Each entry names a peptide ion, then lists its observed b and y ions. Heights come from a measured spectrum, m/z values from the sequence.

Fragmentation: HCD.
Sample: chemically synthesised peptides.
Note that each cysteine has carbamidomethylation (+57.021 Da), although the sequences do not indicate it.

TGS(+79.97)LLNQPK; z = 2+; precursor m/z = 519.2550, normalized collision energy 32
147.113 9 y1
159.076 24 b2
244.166 57 y2
300.179 4 y5^2+
326.075 9 b3
356.721 2 y6^2+
372.224 8 y3
439.159 1 b4
486.267 61 y4
599.351 100 y5
712.435 26 y6
879.434 7 y7
936.455 1 y8

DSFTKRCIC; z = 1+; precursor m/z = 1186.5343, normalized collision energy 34
179.048 2 y1
203.066 2 b2
292.133 2 y2
350.135 5 b3
451.182 12 b4
452.163 2 y3
579.277 2 b5
608.264 14 y4
735.378 23 b6
736.359 12 y5
837.407 3 y6
895.409 14 b7
984.475 4 y7
1008.493 22 b8
1071.507 100 y8

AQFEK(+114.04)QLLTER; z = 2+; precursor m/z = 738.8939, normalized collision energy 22
175.119 13 y1
200.103 34 b2
304.162 12 y2
347.171 11 b3
405.209 45 y3
476.214 7 b4
501.291 4 y7^2+
518.293 29 y4
565.812 5 y8^2+
631.377 17 y5
639.346 100 y9^2+
703.375 8 y10^2+
718.352 14 b5
759.436 28 y6
846.410 9 b6
959.495 17 b7
1001.574 21 y7
1072.579 32 b8
1130.616 21 y8
1173.626 7 b9
1277.685 33 y9
1302.669 5 b10

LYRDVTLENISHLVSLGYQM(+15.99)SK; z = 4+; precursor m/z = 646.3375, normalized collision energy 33
147.113 16 y1
217.132 5 b3^2+
234.145 16 y2
336.655 9 y5^2+
381.180 20 y3
421.707 10 y7^2+
509.239 29 y4
548.283 17 b4
552.788 5 b9^2+
609.330 6 b10^2+
647.351 27 b5
652.846 6 b11^2+
672.302 29 y5
683.345 15 y12^2+
721.375 49 b12^2+
729.324 100 y6
739.887 12 y13^2+
748.399 75 b6
769.398 15 y20^3+
777.917 57 b13^2+
796.909 20 y14^2+
823.753 6 y21^3+
827.452 39 b14^2+
842.408 13 y7
870.968 45 b15^2+
917.972 11 y16^2+
929.440 38 y8
956.020 13 b17^2+
990.525 23 b8
1028.508 20 y9
1104.568 13 b9
1141.592 14 y10
1217.652 10 b10
1304.684 13 b11

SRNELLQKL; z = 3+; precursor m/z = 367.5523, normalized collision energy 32
132.102 7 y1
244.117 2 b4^2+
244.140 14 b2
260.197 42 y2
358.183 31 b3
372.237 4 y6^2+
388.255 8 y3
487.226 100 b4
501.340 10 y4
600.310 20 b5

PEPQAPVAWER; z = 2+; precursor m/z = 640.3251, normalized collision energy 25
227.103 13 b2
452.214 1 b4
523.251 5 b5
527.277 100 y9^2+
757.399 13 y6
828.436 8 y7
956.495 2 y8
1053.548 19 y9

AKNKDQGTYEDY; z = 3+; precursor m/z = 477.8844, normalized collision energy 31
182.081 100 y1
200.139 14 b2
297.108 26 y2
314.182 3 b3
422.220 6 b8^2+
442.277 3 b4
503.751 7 b9^2+
557.304 4 b5
568.273 4 b10^2+
625.786 14 b11^2+
685.363 3 b6
742.384 1 b7
843.432 6 b8

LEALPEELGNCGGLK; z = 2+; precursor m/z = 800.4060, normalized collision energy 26
243.134 21 b2
314.171 79 b3
427.255 14 b4
534.270 2 y5
587.282 52 y11^2+
643.824 10 y12^2+
648.313 2 y6
679.343 1 y13^2+
705.335 11 y7
782.393 2 b7
818.419 6 y8
895.477 1 b8
947.461 5 y9
1076.504 4 y10
1173.557 100 y11
1286.641 3 y12
1357.678 5 y13

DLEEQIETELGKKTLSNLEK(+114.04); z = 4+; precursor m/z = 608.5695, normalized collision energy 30
229.118 100 b2
261.156 61 y1
358.161 27 b3
390.198 12 y2
487.203 9 b4
503.282 5 y3
523.796 3 y8^2+
568.644 11 y14^3+
587.843 5 y9^2+
606.339 9 y15^3+
615.262 8 b5
616.354 12 y10^2+
649.025 7 y16^3+
672.896 12 y11^2+
692.039 8 y17^3+
704.357 28 y5
724.374 4 b19^3+
735.053 12 y18^3+
737.417 10 y12^2+
787.941 34 y13^2+
852.462 71 y14^2+
909.004 54 y15^2+
918.489 5 y7
973.034 24 y16^2+
1037.555 5 y17^2+

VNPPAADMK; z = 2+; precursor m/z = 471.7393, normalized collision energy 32
147.113 9 y1
214.119 37 b2
278.153 44 y2
316.657 12 y6^2+
365.184 67 y7^2+
393.180 3 y3
464.217 4 y4
535.254 7 y5
632.307 52 y6
729.360 100 y7
843.403 2 y8

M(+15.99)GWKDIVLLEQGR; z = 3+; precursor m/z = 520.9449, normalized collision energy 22
232.140 8 y2
245.124 2 y4^2+
301.666 22 y5^2+
358.208 31 y6^2+
360.199 26 y3
374.178 8 b6^2+
391.143 2 b3
407.743 4 y7^2+
423.713 29 b7^2+
480.255 39 b8^2+
489.242 100 y4
536.797 18 b9^2+
601.318 6 b10^2+
602.326 95 y5
634.265 4 b5
665.347 1 b11^2+
707.396 2 y12^2+
715.410 65 y6
747.349 42 b6
814.478 4 y7
846.418 70 b7
959.502 39 b8
1072.586 3 b9

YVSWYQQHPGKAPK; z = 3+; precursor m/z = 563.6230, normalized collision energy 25
244.166 3 y2
263.139 16 b2
315.203 2 y3
350.171 2 b3
495.778 1 y9^2+
577.309 12 y10^2+
597.372 5 y6
670.349 9 y11^2+
713.865 100 y12^2+
734.431 2 y7
763.399 7 y13^2+

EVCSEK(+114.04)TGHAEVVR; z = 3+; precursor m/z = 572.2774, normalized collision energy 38
175.119 26 y1
229.118 12 b2
274.187 14 y2
355.701 13 y6^2+
373.256 21 y3
384.212 7 y7^2+
434.735 13 y8^2+
502.298 33 y4
555.804 40 y9^2+
573.336 74 y5
620.326 13 y10^2+
663.842 37 y11^2+
710.394 35 y6
743.857 28 y12^2+
767.416 87 y7
868.464 100 y8
1110.601 16 y9
1239.644 4 y10